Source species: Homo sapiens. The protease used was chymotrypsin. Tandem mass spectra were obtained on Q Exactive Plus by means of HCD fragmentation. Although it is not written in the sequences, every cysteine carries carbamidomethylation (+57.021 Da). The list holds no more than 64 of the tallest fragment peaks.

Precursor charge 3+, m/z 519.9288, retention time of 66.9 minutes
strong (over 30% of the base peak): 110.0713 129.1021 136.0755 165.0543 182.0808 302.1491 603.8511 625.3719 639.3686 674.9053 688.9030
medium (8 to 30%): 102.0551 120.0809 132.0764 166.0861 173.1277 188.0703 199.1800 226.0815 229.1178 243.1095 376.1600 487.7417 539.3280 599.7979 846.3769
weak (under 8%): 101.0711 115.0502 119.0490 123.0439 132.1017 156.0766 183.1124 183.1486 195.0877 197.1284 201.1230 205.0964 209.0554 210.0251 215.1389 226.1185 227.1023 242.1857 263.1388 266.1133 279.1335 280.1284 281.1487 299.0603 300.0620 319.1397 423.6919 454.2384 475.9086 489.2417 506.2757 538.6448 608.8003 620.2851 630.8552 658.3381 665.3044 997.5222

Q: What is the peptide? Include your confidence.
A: NQVEIKPEMIGHY
Estimated confidence: 0.99
Close rivals: -

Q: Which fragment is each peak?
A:
y1: 182.08
y2: 319.14
y3: 376.16
y4: 489.24
y5: 620.29
y7: 846.38
y7++: 423.69
y8++: 487.74
y10++: 608.80
y11++: 658.34
b2: 243.11
y10-H2O++: 599.80
b2-NH3: 226.08
int. PEMIGH: 665.30
immonium Q: 101.07
immonium E: 102.06
immonium H: 110.07
immonium Y: 136.08

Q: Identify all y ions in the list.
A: y1, y2, y3, y4, y5, y7, y8, y10 and y11.

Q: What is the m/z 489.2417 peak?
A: The peak at m/z 489.2417 is assigned to y4, which represents the last 4 residues (IGHY), charge 1+.